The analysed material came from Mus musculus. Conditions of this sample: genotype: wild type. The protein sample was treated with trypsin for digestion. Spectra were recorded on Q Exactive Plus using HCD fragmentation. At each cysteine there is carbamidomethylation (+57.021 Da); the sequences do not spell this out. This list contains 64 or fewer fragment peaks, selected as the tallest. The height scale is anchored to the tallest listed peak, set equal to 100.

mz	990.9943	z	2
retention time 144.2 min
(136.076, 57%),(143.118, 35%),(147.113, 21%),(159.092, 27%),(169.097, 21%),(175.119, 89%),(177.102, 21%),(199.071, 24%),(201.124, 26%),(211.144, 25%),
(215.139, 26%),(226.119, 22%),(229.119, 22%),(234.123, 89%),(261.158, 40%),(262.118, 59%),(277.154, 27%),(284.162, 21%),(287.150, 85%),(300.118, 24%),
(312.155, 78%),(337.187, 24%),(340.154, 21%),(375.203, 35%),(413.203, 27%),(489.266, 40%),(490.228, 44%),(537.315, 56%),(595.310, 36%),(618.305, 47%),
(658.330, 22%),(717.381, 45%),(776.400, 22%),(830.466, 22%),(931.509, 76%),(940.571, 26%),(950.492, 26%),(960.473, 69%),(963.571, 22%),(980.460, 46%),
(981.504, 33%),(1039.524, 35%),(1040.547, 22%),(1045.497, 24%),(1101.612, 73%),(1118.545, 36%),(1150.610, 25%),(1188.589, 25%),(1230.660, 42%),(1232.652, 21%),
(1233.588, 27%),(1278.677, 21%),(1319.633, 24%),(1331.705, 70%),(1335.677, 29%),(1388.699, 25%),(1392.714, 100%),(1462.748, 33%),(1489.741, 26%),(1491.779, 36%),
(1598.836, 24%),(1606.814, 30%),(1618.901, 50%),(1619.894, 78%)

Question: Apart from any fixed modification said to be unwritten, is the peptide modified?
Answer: No.

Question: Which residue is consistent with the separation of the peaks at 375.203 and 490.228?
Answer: That is a gap of 115.025, so it matches aspartate (D) (residue mass 115.027).

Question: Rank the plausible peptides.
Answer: NFLDVGGGATVQQVTEAFK
Confidence in the match: 90%

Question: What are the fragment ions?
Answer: 147.113 = y1, 234.123 = a2, 262.118 = b2, 277.154 = y2-NH3, 375.203 = b3, 490.228 = b4, 595.310 = y5, 950.492 = y8, 1150.610 = y10, 1278.677 = y12, 1335.677 = y13, 1392.714 = y14, 1491.779 = y15, 1606.814 = y16

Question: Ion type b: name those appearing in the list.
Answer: b2, b3 and b4.